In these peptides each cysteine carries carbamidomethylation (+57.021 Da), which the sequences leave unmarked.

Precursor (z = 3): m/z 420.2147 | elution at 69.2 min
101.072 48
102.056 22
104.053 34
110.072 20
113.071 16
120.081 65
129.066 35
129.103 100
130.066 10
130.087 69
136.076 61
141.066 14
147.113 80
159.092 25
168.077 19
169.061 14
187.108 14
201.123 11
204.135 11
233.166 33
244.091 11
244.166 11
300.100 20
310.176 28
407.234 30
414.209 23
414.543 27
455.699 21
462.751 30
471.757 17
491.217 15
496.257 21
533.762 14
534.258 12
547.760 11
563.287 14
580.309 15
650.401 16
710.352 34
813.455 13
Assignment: QGMEYYRALK
Estimated confidence: 99%
Monoisotopic mass: 1257.6176 Da | Error: +3.7 ppm | Intensity explained: 63% | Protein's organism: Homo sapiens | Neutral mass: 1257.622 Da | Order not fixed by the main ion series: Q1-M3, R7-L9
Ions assigned: 147.113 = y1; 244.166 = y4²⁺; 650.401 = y5; 813.455 = y6; 407.234 = y6²⁺; 471.757 = y7²⁺; 129.103 = y1-H2O; 130.087 = y1-NH3; 462.751 = y7-H2O²⁺; 168.077 = b2-H2O; 169.061 = b2-NH3; 300.100 = b3-NH3; 455.699 = b7-H2O²⁺; 491.217 = b8-H2O²⁺; 547.760 = b9-H2O²⁺; 101.072 = a1; 414.209 = prec-H2O³⁺; 414.543 = prec-NH3³⁺; 102.056 = immonium E; 104.053 = immonium M; 136.076 = immonium Y

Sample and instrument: The material is from Homo sapiens. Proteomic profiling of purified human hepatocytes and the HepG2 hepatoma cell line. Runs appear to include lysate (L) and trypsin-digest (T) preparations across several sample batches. Sample details: method: Q Exactive, LC-MS/MS. Digestion of the proteins employed trypsin. The fragments were produced by HCD.